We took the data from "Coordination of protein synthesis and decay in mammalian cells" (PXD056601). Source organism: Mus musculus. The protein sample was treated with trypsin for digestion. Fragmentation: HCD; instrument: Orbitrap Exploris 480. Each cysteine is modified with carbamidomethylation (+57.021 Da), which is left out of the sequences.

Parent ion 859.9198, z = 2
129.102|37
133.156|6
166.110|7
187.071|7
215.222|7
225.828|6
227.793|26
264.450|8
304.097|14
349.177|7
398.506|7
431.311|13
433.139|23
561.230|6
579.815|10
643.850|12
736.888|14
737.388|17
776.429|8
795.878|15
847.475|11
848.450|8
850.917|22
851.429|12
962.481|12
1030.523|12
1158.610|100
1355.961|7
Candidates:
  MDGEKPVDASEEKRK | confident, 99%
Chemical formula: C70H119N21O27S
Intensity explained: 70%
Source protein: Threonine--tRNA ligase 1, cytoplasmic (Tars1, Q9D0R2)
Observed mass: 1717.825 Da
Residues the ladder does not order: M1-D2, P6-V7, S10-E12, K13-K15
Ions assigned: 431.311 [y3], 776.429 [y6], 847.475 [y7], 962.481 [y8], 1158.610 [y10], 579.815 [y10++], 643.850 [y11++], 736.888 [y13++], 304.097 [b3], 433.139 [b4], 561.230 [b5], 129.102 [y1-H2O], 850.917 [p-H2O++], 187.071 [internal-GE], 737.388 [y13++ isotope]